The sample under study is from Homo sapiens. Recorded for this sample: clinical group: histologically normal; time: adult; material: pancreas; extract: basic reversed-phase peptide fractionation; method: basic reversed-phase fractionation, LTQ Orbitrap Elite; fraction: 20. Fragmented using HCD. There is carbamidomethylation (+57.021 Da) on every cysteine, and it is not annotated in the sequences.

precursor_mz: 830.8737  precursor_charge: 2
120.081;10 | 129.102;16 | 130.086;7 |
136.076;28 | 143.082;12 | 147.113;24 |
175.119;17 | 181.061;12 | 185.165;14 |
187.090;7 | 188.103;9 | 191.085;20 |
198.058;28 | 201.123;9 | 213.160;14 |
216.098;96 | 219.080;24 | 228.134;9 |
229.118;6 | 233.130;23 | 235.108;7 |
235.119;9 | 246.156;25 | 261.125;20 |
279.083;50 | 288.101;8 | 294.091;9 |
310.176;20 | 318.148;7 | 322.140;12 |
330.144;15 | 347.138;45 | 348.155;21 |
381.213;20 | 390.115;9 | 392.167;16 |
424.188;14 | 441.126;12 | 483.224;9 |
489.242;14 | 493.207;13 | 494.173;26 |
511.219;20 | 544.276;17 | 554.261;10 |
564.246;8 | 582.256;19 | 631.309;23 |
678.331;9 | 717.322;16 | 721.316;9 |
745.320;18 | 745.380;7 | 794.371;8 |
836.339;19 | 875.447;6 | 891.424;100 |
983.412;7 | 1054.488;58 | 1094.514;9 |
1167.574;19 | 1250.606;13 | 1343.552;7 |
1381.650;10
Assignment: SQMM[Oxidation]IYPYSYAYK
Match confidence: 98%
Next best: none in contention
PTMs: oxidation on M4 | Molecular formula: C77H109N15O22S2 | Monoisotopic mass: 1659.7313 Da | Source protein: Carboxypeptidase B (CPB1, P15086) | Location: 307-319 | Organism: Homo sapiens | Order taken from the database: S1-Q2
Peak assignments: y1-H2O (129.10), y1-NH3 (130.09), immonium Y (136.08), y1 (147.11), a2 (188.10), b2 (216.10), int M[Oxidation]I-CO (233.13), int YA (235.11), int M[Oxidation]I (261.13), int MM[Oxidation] (279.08), y2 (310.18), int SYA (322.14), int PYS-H2O (330.14), b3 (347.14), int PYS (348.16), y3 (381.21), int MM[Oxidation]I (392.17), int M[Oxidation]IY (424.19), b4 (494.17), int YPYS (511.22), y4 (544.28), int PYSYA (582.26), y5 (631.31), int PYSYAY (745.32), y6 (794.37), y7 (891.42), y8 (1054.49), y9 (1167.57), y10-CH4SO (1250.61), y11-CH4SO (1381.65)